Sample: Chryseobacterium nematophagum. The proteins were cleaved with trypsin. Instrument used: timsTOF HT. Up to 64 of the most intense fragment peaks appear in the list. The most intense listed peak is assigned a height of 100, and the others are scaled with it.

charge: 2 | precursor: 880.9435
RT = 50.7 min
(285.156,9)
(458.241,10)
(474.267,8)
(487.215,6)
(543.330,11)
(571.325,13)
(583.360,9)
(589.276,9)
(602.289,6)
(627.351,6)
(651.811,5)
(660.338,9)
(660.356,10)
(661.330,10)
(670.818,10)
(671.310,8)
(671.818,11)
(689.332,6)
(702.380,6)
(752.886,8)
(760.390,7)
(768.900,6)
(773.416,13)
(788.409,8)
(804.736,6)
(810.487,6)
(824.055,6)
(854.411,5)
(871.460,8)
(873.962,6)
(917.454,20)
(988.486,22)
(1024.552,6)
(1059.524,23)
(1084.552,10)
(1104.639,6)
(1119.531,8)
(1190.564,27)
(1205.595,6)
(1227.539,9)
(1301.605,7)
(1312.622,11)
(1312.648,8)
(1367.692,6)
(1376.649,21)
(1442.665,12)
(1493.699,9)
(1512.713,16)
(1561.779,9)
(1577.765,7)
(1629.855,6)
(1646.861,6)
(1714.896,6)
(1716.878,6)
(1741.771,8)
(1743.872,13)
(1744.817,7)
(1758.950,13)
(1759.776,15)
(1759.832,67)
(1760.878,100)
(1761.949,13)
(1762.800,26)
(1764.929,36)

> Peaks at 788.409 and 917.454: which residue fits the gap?
The match is glutamine (Q) with deamidation: gap 129.045, residue mass 129.043.

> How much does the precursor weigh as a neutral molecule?
1759.872 Da. Working: subtract the proton mass 1.00728 from the m/z, then multiply by 2.

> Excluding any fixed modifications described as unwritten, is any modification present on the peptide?
Yes: deamidation on Q9.

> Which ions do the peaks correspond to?
458.24 (int. GTLW) | 474.27 (y(4)) | 543.33 (a(5)) | 571.33 (b(5)) | 660.34 (y(5)) | 773.42 (b(7)) | 788.41 (y(6)) | 917.45 (y(7)) | 988.49 (y(8)) | 1059.52 (y(9)) | 1190.56 (y(10)) | 1376.65 (y(11)) | 1760.88 (p)

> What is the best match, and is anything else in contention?
IGTLWMAAQ[Deamidated]QWQQAK [0.95]

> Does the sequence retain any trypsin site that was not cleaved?
It has none.